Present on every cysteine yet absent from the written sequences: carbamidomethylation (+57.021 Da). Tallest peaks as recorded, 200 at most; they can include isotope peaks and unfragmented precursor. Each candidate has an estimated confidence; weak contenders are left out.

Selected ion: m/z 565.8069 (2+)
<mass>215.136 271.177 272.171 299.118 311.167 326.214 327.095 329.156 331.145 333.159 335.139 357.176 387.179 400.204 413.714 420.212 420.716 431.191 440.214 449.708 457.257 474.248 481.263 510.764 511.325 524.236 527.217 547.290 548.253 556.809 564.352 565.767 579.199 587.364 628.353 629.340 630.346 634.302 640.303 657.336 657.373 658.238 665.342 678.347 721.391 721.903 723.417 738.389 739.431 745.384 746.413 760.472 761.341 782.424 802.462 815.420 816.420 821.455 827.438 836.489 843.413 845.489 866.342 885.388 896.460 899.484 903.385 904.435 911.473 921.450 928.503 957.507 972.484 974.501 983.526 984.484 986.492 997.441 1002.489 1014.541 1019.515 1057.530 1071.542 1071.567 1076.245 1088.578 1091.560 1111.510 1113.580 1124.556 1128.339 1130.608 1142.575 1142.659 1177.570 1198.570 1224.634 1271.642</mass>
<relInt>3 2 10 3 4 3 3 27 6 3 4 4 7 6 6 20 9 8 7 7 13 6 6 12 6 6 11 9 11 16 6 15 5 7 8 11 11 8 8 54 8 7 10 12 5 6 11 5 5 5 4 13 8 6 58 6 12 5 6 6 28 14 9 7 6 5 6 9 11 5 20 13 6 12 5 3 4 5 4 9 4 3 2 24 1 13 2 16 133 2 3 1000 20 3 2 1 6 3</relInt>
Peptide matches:
1) RGDQSLWIR: highly likely, 90%
PTMs: none
Elemental formula: C49H79N17O14
Calculated monoisotopic mass: 1129.5992 Da
Share of listed intensity explained: 64%
Protein: Netrin-1 (NTN1, O95631)
Position in protein: 530-538
Species: Homo sapiens
Precursor neutral mass: 1129.599 Da
Residues the ladder does not order: G2-D3, Q4-S5, I8-R9
Fragment annotation:
* 587.364 = y4
* 802.462 = y6
* 974.501 = y8
* 329.156 = b3
* 657.336 = b6
* 843.413 = b7
* 271.177 = y2-NH3
* 457.257 = y3-NH3
* 657.373 = y5-NH3
* 899.484 = y7-H2O
* 527.217 = b5-NH3
* 640.303 = b6-NH3
* 629.340 = a6
* 815.420 = a7
* 556.809 = precursor-H2O++
* 1130.608 = precursor

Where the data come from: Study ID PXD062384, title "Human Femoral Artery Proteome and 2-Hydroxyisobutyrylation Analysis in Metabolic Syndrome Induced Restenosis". This one is from Homo sapiens. Digestion was done with trypsin. What were the spectra measured on? timsTOF Pro. The software merged each recognised isotope cluster into one peak at charge 1.